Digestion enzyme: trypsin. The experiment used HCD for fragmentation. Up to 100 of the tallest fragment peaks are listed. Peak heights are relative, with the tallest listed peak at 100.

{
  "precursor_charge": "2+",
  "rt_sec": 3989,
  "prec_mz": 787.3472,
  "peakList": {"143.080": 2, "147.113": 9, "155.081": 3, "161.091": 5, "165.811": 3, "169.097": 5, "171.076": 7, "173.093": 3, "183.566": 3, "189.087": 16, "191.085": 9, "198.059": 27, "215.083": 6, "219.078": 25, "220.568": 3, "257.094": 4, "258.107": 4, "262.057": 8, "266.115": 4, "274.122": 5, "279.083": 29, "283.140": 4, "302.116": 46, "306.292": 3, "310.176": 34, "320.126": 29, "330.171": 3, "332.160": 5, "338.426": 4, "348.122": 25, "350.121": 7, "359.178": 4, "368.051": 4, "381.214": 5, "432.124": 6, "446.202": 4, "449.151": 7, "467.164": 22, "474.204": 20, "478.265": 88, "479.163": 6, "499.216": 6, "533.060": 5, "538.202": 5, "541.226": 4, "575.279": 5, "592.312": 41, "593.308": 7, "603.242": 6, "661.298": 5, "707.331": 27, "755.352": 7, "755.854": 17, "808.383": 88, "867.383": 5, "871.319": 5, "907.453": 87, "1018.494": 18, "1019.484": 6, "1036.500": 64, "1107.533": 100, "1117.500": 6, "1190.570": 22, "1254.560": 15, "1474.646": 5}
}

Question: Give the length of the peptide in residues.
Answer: Residues: 14.

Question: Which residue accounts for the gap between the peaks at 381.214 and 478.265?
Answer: The gap is 97.051, which matches proline (P), residue mass 97.053.

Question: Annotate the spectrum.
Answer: 147.113 y_1, 310.176 y_2, 381.214 y_3, 478.265 y_4, 592.312 y_5, 707.331 y_6, 808.383 y_7, 907.453 y_8, 1036.500 y_9, 1107.533 y_10, 1254.560 y_11, 189.087 b_2, 320.126 b_3, 467.164 b_4, 538.202 b_5, 575.279 y_5-NH3, 1018.494 y_9-H2O, 1190.570 y_11-CH4SO, 171.076 b_2-H2O, 302.116 b_3-H2O, 449.151 b_4-H2O, 474.204 b_5-CH4SO, 603.242 b_6-CH4SO, 161.091 a_2, 755.352 p-CH4SO(2+), 169.097 internal PA, 191.085 internal M[Oxidation]A-CO, 219.078 internal M[Oxidation]A, 279.083 internal MM[Oxidation], 283.140 internal NPA, 332.160 internal PAY, 348.122 internal M[Oxidation]AE, 350.121 internal MM[Oxidation]A, 446.202 internal NPAY, 479.163 internal MM[Oxidation]AE

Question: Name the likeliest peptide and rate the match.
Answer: STMM[Oxidation]AEVTDNPAYK (very strong, 99%)

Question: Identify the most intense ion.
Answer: m/z 1107.533 represents y_10, namely the last 10 residues (AEVTDNPAYK), charge 1+.

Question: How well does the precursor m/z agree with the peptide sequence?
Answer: Theoretical m/z 787.3473; mass error -0.1 ppm.